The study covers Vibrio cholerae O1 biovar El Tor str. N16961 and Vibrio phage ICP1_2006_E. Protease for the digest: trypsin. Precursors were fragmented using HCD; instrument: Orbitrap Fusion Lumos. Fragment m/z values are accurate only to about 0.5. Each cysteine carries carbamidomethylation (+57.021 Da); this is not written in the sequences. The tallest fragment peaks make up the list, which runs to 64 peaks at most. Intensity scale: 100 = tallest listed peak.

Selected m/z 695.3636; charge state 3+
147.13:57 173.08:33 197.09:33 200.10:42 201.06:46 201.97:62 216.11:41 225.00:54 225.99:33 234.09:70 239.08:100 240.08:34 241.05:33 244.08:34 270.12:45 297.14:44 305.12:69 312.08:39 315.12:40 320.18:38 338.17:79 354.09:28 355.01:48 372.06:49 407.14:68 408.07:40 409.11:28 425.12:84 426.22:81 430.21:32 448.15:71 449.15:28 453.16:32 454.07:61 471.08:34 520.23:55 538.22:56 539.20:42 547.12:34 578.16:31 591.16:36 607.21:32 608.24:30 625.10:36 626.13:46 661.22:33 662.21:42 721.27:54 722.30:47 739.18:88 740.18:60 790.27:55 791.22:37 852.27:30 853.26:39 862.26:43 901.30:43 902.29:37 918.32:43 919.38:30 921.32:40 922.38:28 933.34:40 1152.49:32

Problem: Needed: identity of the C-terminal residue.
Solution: Lysine, written K.

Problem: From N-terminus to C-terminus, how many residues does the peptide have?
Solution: Residue count: 19.

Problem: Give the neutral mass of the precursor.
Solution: Neutral mass = 3 × (m/z − 1.00728) = 2083.069 Da.

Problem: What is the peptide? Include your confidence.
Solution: LSHSISNLSNIQENVE(+14.02)ASK
ID confidence: 90%

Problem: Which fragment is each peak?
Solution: 425.12: b4 | 338.17: b3 | 448.15: y4 | 234.09: y2 | 305.12: y3 | 147.13: y1 | 538.22: b5 | 790.27: y7 | 520.23: b5-H2O | 201.06: b2 | 918.32: y8 | 547.12: y5 | 173.08: a2 | 661.22: y6 | 919.38: y8 iso1 | 852.27: b8 | 449.15: y4 iso1